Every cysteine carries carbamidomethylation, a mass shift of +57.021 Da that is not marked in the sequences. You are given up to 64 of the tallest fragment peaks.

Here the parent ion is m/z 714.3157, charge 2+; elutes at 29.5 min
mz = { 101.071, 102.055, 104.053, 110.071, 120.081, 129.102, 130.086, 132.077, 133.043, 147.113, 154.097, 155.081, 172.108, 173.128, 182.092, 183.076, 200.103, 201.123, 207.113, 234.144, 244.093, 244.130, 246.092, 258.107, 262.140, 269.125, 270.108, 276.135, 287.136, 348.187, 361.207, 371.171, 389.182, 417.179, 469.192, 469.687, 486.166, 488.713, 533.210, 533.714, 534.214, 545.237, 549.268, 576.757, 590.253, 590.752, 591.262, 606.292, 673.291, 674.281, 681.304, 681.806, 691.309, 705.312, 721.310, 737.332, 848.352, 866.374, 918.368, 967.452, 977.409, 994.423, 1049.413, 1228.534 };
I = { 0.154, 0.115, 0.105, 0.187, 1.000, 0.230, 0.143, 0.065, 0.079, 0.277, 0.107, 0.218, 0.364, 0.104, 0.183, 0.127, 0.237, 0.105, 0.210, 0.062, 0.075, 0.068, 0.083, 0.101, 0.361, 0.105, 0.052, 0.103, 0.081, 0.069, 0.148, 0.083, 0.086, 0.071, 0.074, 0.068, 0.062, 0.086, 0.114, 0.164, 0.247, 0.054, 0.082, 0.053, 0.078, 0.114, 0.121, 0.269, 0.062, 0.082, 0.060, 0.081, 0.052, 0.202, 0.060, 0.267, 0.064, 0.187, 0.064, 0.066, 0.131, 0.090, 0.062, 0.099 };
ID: QASFQEMGGMVDK - 99%
Molecular formula: C59H94N16O21S2; Theoretical neutral mass: 1426.6221 Da; Precursor mass error: -3.7 ppm; Matched intensity: 67%; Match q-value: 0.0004; Source protein: Albumin 1 (alb1, P21848); Protein positions: 243-255; Specificity: one end was not made by the enzyme
Explained peaks:
| m/z | ion |
|---|---|
| 147.11 | y1 |
| 262.14 | y2 |
| 361.21 | y3 |
| 549.27 | y5 |
| 606.29 | y6 |
| 737.33 | y7 |
| 866.37 | y8 |
| 994.42 | y9 |
| 1228.53 | y11 |
| 200.10 | b2 |
| 287.14 | b3 |
| 691.31 | b6 |
| 129.10 | y1-H2O |
| 130.09 | y1-NH3 |
| 244.13 | y2-H2O |
| 977.41 | y9-NH3 |
| 488.71 | y9-H2O²⁺ |
| 182.09 | b2-H2O |
| 183.08 | b2-NH3 |
| 269.13 | b3-H2O |
| 270.11 | b3-NH3 |
| 417.18 | b4-NH3 |
| 545.24 | b5-NH3 |
| 673.29 | b6-H2O |
| 674.28 | b6-NH3 |
| 918.37 | b9-H2O |
| 1049.41 | b10-H2O |
| 101.07 | a1 |
| 172.11 | a2 |
| 705.31 | prec-H2O²⁺ |
| 246.09 | internal-MGG |
| 258.11 | internal-QE |
| 276.14 | internal-FQ |
| 102.06 | immonium E |
| 104.05 | immonium M |
| 120.08 | immonium F |

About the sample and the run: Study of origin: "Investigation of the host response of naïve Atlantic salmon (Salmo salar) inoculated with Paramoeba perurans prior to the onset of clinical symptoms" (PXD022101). Sampled organism(s): Salmo salar. Recorded for this sample: material: blood serum. Digestion protease: trypsin. Acquired on Q Exactive with HCD.